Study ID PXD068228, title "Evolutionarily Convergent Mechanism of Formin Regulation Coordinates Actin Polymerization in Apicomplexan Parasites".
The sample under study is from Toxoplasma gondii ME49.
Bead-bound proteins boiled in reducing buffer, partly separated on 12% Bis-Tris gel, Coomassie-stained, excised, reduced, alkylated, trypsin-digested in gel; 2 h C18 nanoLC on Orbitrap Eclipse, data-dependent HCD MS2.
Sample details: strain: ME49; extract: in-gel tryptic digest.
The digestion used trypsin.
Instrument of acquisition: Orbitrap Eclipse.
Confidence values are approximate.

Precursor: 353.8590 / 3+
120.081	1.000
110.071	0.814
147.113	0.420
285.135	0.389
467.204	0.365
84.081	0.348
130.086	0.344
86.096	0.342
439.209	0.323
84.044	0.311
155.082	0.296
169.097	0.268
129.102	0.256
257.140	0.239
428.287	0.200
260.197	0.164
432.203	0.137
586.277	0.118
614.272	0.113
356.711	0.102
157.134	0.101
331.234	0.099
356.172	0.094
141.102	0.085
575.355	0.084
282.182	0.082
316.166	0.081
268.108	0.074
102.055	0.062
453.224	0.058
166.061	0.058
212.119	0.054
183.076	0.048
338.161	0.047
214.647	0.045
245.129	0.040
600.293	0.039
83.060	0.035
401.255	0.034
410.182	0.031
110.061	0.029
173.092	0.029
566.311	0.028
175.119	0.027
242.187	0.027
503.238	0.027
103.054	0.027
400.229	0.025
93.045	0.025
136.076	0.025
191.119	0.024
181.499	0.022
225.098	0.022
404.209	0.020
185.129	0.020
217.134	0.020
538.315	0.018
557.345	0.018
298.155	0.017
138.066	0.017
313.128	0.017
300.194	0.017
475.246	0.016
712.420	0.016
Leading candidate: EAFHFPAIK (confident)
Modifications: none
Formula: C52H74N12O12
Calculated mass: 1058.5549 Da
Share of listed intensity explained: 82%
Bonds covered: 6 of 8
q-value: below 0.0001
From protein: phosphoglucomutase (alpha-D-glucose-1,6-bisphosphate-dependent) (GPM1, S8GGT0)
Order not fixed by the main ion series: E1-F3
Peak assignments:
y1	147.11
y2	260.20
y3	331.23
y4	428.29
y4²⁺	214.65
y5	575.36
y6	712.42
y6²⁺	356.71
y1-H2O	129.10
y1-NH3	130.09
y2-H2O	242.19
b2-H2O	183.08
b4-H2O	467.20
b5-H2O	614.27
a1	102.06
a2	173.09
internal PA-CO	141.10
internal AI-CO	157.13
internal PA	169.10
internal AI	185.13
internal FP-CO	217.13
internal FP	245.13
internal FH-CO	257.14
internal PAI	282.18
internal FH	285.14
internal FPA	316.17
internal AFH	356.17
internal FHF	432.20
internal HFPA	453.22
internal AFHF	503.24
immonium E-H2O	84.04
immonium K-NH3	84.08
immonium L/I	86.10
immonium H	110.07
immonium F	120.08